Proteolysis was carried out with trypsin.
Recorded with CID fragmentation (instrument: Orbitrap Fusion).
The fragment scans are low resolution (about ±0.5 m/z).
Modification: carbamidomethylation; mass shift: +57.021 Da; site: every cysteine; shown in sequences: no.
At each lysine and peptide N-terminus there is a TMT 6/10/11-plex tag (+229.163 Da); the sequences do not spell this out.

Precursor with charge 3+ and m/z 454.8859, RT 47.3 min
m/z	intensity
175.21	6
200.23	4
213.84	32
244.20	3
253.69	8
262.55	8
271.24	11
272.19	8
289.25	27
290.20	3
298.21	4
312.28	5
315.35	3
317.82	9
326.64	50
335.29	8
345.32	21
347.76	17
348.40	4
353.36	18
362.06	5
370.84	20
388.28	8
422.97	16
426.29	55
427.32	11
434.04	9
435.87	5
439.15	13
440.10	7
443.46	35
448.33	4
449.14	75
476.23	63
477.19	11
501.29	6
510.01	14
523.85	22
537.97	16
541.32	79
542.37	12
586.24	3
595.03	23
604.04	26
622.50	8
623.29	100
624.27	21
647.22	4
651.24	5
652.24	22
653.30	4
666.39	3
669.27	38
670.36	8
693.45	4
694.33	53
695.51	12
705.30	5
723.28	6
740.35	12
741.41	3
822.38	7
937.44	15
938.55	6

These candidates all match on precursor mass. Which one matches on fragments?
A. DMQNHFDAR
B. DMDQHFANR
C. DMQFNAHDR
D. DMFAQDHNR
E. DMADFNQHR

D, DMFAQDHNR.

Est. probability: 99%
Matched peaks: 623.29 = b3, 541.32 = y4, 449.14 = prec-H2O+++, 476.23 = b2, 426.29 = y3, 694.33 = b4, 669.27 = y5, 213.84 = y3++, 289.25 = y2, 595.03 = b8++, 345.32 = b1, 624.27 = b3 isotope, 370.84 = y6++, 347.76 = b4++, 537.97 = b7++, 937.44 = b6, 510.01 = y8++, 695.51 = b4 isotope, 740.35 = y6, 542.37 = y4 isotope, 271.24 = y4++, 477.19 = b2 isotope, 427.32 = y3 isotope, 670.36 = y5 isotope, 335.29 = y5++, 822.38 = b5, 175.21 = y1, 938.55 = b6 isotope, 448.33 = a2, 741.41 = y6 isotope